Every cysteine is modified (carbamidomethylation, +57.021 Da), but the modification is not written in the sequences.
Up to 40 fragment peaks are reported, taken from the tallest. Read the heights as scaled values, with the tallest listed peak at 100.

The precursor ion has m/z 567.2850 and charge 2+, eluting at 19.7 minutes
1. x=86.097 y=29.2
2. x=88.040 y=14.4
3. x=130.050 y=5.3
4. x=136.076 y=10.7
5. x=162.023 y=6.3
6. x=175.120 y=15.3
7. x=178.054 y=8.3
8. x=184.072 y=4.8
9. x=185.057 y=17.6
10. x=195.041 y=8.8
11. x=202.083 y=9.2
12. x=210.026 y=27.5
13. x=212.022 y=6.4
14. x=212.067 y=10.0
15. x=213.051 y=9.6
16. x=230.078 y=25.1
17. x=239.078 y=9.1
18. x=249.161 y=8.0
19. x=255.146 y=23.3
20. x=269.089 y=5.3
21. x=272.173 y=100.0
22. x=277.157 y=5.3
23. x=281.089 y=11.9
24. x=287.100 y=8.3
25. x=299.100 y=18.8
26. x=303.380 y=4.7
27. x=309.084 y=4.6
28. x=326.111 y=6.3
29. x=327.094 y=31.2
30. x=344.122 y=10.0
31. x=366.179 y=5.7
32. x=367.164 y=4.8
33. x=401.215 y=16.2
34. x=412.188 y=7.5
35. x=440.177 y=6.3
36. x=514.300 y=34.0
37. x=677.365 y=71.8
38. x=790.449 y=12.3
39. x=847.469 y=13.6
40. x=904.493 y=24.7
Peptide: DNGGLYIEPR - near certain
Formula: C49H76N14O17
Calculated monoisotopic mass: 1132.5513 Da
Mass error: +3.7 ppm
Matched intensity: 77%
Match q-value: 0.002
Precursor neutral mass: 1132.555 Da
Peptide ends: one end was not made by the enzyme
Ions assigned: 86.097 -> immonium L/I | 88.040 -> a1 | 136.076 -> immonium Y | 175.120 -> y1 | 202.083 -> a2 | 212.067 -> b2-18 | 213.051 -> b2-17 | 230.078 -> b2 | 249.161 -> internal LY-28 | 255.146 -> y2-17 | 269.089 -> b3-18 | 272.173 -> y2 | 277.157 -> internal LY | 287.100 -> b3 | 326.111 -> b4-18 | 327.094 -> b4-17 | 344.122 -> b4 | 401.215 -> y3 | 440.177 -> b5-17 | 514.300 -> y4 | 677.365 -> y5 | 790.449 -> y6 | 847.469 -> y7 | 904.493 -> y8

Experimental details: The digest was prepared with trypsin. Instrument: Q Exactive HF (fragmentation by HCD).